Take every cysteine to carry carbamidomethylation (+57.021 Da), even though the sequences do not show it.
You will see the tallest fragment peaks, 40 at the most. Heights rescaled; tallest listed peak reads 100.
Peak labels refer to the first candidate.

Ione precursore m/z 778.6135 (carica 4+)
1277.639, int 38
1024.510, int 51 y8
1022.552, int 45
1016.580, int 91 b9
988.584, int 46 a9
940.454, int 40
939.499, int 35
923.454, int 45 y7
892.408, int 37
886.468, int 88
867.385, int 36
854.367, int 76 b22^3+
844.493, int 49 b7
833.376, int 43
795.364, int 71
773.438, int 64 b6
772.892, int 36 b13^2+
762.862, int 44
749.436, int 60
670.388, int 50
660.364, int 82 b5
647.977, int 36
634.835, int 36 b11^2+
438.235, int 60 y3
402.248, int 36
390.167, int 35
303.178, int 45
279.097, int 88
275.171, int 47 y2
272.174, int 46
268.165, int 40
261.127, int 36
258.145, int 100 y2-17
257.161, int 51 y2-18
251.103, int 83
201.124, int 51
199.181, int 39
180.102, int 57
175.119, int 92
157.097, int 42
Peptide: RIWFGLATAHDFESHDGM[Oxidation]TEENLYQK
Confidence: 0.90
Modifications: oxidation on M18
Chemical formula: C138H199N37O44S
Monoisotopic mass: 3110.4192 Da
Explained intensity: 39%
Backbone bonds with an ion: 11 of 25
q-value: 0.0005
Observed mass: 3110.425 Da

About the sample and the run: Protease: trypsin. Spectrometer: Q Exactive.